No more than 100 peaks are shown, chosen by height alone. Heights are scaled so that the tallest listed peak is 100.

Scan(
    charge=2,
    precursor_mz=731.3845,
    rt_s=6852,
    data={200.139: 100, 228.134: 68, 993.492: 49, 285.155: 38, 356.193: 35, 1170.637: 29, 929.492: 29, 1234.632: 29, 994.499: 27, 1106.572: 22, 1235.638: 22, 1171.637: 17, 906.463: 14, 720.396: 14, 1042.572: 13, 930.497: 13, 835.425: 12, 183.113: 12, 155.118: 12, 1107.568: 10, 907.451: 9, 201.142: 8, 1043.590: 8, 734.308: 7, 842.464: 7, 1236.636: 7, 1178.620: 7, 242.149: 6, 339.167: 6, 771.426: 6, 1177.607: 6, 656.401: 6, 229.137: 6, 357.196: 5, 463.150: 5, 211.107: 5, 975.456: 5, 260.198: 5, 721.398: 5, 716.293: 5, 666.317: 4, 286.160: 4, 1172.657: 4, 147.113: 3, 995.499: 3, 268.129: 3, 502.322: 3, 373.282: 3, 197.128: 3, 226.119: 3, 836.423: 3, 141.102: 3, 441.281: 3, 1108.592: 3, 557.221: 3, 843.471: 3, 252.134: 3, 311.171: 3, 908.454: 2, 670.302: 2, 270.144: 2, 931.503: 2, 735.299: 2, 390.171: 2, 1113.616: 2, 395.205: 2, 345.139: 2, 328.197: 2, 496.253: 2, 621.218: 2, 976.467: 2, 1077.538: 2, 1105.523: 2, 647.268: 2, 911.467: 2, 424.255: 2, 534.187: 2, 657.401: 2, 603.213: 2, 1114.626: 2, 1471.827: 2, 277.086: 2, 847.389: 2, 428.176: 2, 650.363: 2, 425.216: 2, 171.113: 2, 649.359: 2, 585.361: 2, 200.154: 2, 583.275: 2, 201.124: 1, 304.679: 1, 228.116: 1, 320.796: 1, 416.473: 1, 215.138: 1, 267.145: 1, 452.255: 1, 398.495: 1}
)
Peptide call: NIGAISADAM(+15.99)EILK
ID confidence: 99%
Mods: oxidation on M10; Molecular formula: C62H108N16O22S; Calculated monoisotopic mass: 1460.7545 Da; Mass error: -0.0 ppm; Explained intensity: 85%; Bond coverage: 12 of 13; Source protein: Fis family transcriptional regulator (B9G79_11275, A0A1Z3N9I7); Location: 339-352; Species: Bdellovibrio bacteriovorus; Observed mass: 1460.754 Da
Peak identities:
mz,ion
147.113,y1
171.113,int. IG
183.113,int. IS-H2O
200.139,a2
201.124,int. IS
201.142,a2 isotope
211.107,b2-NH3
228.134,b2
229.137,b2 isotope
242.149,int. IGA
260.198,y2
267.145,b3-H2O
268.129,b3-NH3
277.086,int. M(+15.99)E
285.155,b3
286.160,b3 isotope
328.197,a4
339.167,b4-NH3
345.139,int. SADA
356.193,b4
357.196,b4 isotope
373.282,y3
390.171,int. M(+15.99)EI
452.255,b5-NH3
463.150,int. DAM(+15.99)E
502.322,y4
585.361,y5-CH4SO
649.359,y5
656.401,y6-CH4SO
657.401,y6-CH4SO isotope
720.396,y6
721.398,y6 isotope
771.426,y7-CH4SO
835.425,y7
836.423,y7 isotope
842.464,y8-CH4SO
843.471,y8-CH4SO isotope
906.463,y8
929.492,y9-CH4SO
930.497,y9-CH4SO isotope
931.503,y9-CH4SO 2nd isotope
993.492,y9
994.499,y9 isotope
995.499,y9 2nd isotope
1042.572,y10-CH4SO
1106.572,y10
1107.568,y10 isotope
1113.616,y11-CH4SO
1114.626,y11-CH4SO isotope
1170.637,y12-CH4SO
1171.637,y12-CH4SO isotope
1177.607,y11
1178.620,y11 isotope
1234.632,y12
1235.638,y12 isotope
1236.636,y12 2nd isotope

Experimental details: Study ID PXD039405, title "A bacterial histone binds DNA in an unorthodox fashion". The study tests whether the histone-fold protein Bd0055 is an abundant chromatin component in the predatory bacterium Bdellovibrio bacteriovorus. Label-free proteomics was done on whole cell extracts of attack-phase cells and on sucrose-gradient fractions (soluble top fraction versus nucleoid fraction) to measure protein abundance and nucleoid enrichment. This deposit holds whole cell extract runs and top-fraction runs, each in duplicate. Enzymatic digestion was performed using trypsin. Dissociation method: HCD.